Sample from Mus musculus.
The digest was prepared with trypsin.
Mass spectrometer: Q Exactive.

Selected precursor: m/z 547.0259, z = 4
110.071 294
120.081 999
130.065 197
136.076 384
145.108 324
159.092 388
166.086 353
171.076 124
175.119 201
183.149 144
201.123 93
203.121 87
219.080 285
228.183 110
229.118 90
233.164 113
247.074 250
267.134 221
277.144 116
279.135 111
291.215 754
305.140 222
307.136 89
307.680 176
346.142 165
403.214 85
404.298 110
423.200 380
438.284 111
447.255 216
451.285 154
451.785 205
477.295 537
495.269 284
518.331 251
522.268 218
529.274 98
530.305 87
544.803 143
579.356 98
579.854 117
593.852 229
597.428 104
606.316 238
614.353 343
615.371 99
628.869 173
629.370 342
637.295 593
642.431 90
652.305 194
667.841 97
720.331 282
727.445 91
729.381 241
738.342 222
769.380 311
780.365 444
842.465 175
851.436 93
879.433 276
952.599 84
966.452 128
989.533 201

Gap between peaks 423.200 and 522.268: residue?
The match is valine (V): gap 99.068, residue mass 99.068.

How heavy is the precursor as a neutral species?
It comes to 2184.074 Da, via (m/z − 1.00728) × 4.

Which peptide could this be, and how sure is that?
[iTRAQ4plex]-YDVDTLDMVFLDHWK[iTRAQ4plex] [confident, 99%]

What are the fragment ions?
mz,ion
291.215,y1
477.295,y2
614.353,y3
307.680,y3++
729.381,y4
842.465,y5
989.533,y6
495.269,y6++
544.803,y7++
667.841,y9++
423.200,b2
522.268,b3
637.295,b4
738.342,b5
966.452,b7
720.331,b5-H2O
201.123,internal LD-CO
219.080,internal DM-CO
229.118,internal LD
247.074,internal DM
346.142,internal DMV
110.071,imm H
120.081,imm F
136.076,imm Y
159.092,imm W
145.108,intact tag

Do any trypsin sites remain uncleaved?
Missed cleavages: none.

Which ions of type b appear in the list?
b2, b3, b4, b5 and b7.

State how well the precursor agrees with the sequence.
The theoretical value, m/z 547.0274, yields a relative error of -2.8 ppm.

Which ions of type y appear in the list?
y1, y2, y3, y4, y5, y6, y7 and y9.